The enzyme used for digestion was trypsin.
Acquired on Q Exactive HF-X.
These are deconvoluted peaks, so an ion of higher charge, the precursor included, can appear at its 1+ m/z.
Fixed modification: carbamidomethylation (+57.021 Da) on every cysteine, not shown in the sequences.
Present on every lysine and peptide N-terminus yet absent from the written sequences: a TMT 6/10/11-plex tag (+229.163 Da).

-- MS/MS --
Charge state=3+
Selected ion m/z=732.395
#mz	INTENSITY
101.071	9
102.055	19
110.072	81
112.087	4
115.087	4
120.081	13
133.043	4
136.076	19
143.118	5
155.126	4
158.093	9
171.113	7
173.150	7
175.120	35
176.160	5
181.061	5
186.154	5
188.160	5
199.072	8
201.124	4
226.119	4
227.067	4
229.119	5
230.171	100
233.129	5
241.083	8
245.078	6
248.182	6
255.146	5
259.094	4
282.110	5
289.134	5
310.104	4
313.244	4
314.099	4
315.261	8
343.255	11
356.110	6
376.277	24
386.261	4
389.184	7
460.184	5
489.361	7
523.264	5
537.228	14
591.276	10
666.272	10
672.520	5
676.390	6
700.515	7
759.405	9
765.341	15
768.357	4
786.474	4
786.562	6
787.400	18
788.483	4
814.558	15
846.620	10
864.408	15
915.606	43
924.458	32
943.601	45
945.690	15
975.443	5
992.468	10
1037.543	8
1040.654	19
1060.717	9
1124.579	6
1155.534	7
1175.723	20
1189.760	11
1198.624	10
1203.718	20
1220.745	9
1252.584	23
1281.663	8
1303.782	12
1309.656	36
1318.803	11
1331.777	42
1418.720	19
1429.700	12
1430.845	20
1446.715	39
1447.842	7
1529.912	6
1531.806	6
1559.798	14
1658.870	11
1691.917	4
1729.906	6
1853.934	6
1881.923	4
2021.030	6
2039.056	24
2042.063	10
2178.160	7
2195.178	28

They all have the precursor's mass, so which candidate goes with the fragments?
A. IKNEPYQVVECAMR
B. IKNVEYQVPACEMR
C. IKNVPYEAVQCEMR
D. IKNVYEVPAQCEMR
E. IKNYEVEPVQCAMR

Final answer: A, IKNEPYQVVECAMR. Count of matched b and y ions: 17 for A, 7 for B, 5 for C, 5 for D and 6 for E.

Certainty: 99%
Peaks accounted for:
m/z 175.120: y1
m/z 537.228: y4
m/z 666.272: y5
m/z 765.341: y6
m/z 864.408: y7
m/z 992.468: y8
m/z 1155.534: y9
m/z 1252.584: y10
m/z 343.255: b1
m/z 700.515: b2
m/z 814.558: b3
m/z 943.601: b4
m/z 1040.654: b5
m/z 1203.718: b6
m/z 1331.777: b7
m/z 1430.845: b8
m/z 1529.912: b9
m/z 158.093: y1-NH3
m/z 289.134: y2-NH3
m/z 975.443: y8-NH3
m/z 315.261: a1
m/z 672.520: a2
m/z 786.562: a3
m/z 915.606: a4
m/z 1175.723: a6
m/z 1303.782: a7
m/z 2195.178: p
m/z 389.184: internal PYQ
m/z 460.184: internal VECA
m/z 101.071: imm. Q
m/z 102.055: imm. E
m/z 112.087: imm. R-NH3
m/z 133.043: imm. C(cam)
m/z 136.076: imm. Y
m/z 230.171: intact tag